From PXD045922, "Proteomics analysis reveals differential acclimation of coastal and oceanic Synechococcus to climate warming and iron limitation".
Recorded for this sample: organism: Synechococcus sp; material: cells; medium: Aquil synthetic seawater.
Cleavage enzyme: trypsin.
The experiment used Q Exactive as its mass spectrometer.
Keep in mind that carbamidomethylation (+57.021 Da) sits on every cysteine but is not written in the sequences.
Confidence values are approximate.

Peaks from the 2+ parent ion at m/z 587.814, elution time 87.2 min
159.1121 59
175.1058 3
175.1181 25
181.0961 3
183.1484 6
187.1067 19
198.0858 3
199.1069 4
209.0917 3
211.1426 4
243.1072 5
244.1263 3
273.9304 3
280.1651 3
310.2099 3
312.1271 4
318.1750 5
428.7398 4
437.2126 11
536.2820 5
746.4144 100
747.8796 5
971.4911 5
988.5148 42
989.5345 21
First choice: SVGGQPLVFDR
Estimated probability: 50%
Not ruled out: SVGGQPIVFDR - 50%
The sequence fits with Ile and with Leu.
Fragment ions under the best match:
159.1121  a2
175.1181  y1
183.1484  PL-CO internal
187.1067  b2
211.1426  PL internal
243.1072  GGQ internal
244.1263  b3
310.2099  PLV internal
428.7398  y7-H2O++
437.2126  y3
536.2820  y4
746.4144  y6
971.4911  y9-NH3
988.5148  y9